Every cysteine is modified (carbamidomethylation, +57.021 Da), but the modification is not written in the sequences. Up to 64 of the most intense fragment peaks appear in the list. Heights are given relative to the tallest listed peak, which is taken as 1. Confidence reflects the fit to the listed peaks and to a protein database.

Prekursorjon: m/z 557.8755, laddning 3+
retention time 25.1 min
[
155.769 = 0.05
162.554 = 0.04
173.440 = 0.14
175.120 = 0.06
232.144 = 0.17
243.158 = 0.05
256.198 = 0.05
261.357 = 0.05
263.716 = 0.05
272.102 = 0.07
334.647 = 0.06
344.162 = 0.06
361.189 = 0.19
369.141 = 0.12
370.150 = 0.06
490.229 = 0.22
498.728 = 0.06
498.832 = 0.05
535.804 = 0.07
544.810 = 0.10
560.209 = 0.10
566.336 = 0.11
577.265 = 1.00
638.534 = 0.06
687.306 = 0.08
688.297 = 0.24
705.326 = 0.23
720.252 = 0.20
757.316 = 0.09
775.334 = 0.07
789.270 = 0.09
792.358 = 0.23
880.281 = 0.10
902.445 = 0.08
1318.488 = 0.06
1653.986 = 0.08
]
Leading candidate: YGHSDCCSQSEEGR [confident, 99%]
Monoisotopic mass: 1670.6049 Da
Protein match: Alpha-fetoprotein (AFP, P02771)
Protein's organism: Homo sapiens
Ions assigned:
[
155.769 = 0.05 (unassigned)
162.554 = 0.04 (unassigned)
173.440 = 0.14 (unassigned)
175.120 = 0.06 (y1)
232.144 = 0.17 (y2)
243.158 = 0.05 (unassigned)
256.198 = 0.05 (unassigned)
261.357 = 0.05 (unassigned)
263.716 = 0.05 (unassigned)
272.102 = 0.07 (unassigned)
334.647 = 0.06 (unassigned)
344.162 = 0.06 (y3-NH3)
361.189 = 0.19 (y3)
369.141 = 0.12 (unassigned)
370.150 = 0.06 (unassigned)
490.229 = 0.22 (y4)
498.728 = 0.06 (unassigned)
498.832 = 0.05 (unassigned)
535.804 = 0.07 (unassigned)
544.810 = 0.10 (unassigned)
560.209 = 0.10 (b5)
566.336 = 0.11 (unassigned)
577.265 = 1.00 (y5)
638.534 = 0.06 (unassigned)
687.306 = 0.08 (y6-H2O)
688.297 = 0.24 (y6-NH3)
705.326 = 0.23 (y6)
720.252 = 0.20 (b6)
757.316 = 0.09 (unassigned)
775.334 = 0.07 (y7-NH3)
789.270 = 0.09 (unassigned)
792.358 = 0.23 (y7)
880.281 = 0.10 (b7)
902.445 = 0.08 (unassigned)
1318.488 = 0.06 (unassigned)
1653.986 = 0.08 (unassigned)
]

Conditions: organism=Homo sapiens. Conditions of this sample: strain: Huh7.5; material: hepatoma cells; treatment: transfected with eYFP-ATZ; extract: GFP-Trap pull-down of eYFP-ATZ. Digested with trypsin. Precursors were fragmented using HCD.